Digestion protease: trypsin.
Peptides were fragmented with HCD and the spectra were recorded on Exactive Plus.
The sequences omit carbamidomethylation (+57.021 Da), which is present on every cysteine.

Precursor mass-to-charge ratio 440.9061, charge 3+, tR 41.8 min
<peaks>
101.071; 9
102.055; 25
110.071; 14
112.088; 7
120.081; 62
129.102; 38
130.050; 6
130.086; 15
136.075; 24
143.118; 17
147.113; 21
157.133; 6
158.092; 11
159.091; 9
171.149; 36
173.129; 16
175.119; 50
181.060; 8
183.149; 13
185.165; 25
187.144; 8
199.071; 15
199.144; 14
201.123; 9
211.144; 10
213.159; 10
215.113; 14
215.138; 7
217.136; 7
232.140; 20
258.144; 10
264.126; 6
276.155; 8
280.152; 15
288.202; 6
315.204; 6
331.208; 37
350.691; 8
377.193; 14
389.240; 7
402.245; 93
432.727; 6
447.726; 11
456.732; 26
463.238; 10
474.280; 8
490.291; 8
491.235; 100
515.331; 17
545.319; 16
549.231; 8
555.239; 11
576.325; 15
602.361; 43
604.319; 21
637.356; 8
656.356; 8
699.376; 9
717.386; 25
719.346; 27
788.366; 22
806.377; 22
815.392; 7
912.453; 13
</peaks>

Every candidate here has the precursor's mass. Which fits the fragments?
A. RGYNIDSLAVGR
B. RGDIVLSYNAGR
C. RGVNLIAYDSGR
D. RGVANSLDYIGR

Pick A, RGYNIDSLAVGR. In terms of matched b and y ions, the counts are 12 for A, 2 for B, 2 for C and 2 for D.

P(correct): 99%
Labelled peaks:
* 112.088 = imm. R-NH3
* 136.075 = imm. Y
* 158.092 = y1-NH3
* 173.129 = SL-CO internal
* 175.119 = y1
* 201.123 = SL internal
* 215.113 = y2-NH3
* 232.140 = y2
* 331.208 = y3
* 377.193 = b3
* 402.245 = y4
* 463.238 = a4
* 491.235 = b4
* 515.331 = y5
* 576.325 = a5
* 602.361 = y6
* 604.319 = b5
* 699.376 = y7-H2O
* 717.386 = y7
* 719.346 = b6
* 788.366 = b7-H2O
* 806.377 = b7